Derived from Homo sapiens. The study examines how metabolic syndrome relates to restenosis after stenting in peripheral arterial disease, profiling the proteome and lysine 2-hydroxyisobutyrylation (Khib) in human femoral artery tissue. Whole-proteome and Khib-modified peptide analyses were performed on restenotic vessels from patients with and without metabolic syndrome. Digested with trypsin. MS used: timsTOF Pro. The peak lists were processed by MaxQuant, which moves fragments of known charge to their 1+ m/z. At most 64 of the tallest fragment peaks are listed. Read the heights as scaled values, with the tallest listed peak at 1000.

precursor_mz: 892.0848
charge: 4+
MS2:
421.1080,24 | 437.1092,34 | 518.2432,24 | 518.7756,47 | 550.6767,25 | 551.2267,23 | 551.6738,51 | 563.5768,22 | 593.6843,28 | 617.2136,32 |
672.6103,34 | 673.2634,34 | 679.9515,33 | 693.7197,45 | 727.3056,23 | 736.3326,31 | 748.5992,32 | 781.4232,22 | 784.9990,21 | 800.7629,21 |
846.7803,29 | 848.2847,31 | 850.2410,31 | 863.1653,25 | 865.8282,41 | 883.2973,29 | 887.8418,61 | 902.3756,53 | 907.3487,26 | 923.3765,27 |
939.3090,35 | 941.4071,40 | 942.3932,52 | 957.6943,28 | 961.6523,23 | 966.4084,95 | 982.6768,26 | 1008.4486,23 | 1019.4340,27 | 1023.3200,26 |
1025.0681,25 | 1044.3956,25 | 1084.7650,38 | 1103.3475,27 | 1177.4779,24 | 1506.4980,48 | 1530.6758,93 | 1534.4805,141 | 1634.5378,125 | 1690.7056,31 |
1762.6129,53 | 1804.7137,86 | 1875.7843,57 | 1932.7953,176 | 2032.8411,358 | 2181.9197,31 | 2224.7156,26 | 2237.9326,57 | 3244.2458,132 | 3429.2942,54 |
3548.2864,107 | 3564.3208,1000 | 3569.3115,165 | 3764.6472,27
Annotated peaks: y9 (941.4071) | y10²⁺ +C(cam) (551.2267) | y13²⁺ +ELK (736.3326) | y15³⁺ +C(cam)G (563.5768) | y16²⁺ +D (902.3756) | y18²⁺ +GA (966.4084) | y19 +T (2032.8411) | y20³⁺ +F (727.3056) | y29 (3244.2458) | b3 +C(cys)VD (437.1092) | b7 (939.3090) | b11²⁺ (693.7197) | b13 +FT (1634.5378) | b15 +GA (1762.6129) | y9-H2O (923.3765) | b19-H2O²⁺ (1103.3475) | precursor-NH3⁴⁺ (887.8418)
Rank 1: C(cys)VDGRC(cam)EC(cam)DDGFTGADC(cam)GELKC(cam)PNGC(cam)SGHGR
Assignment confidence: weak, 40%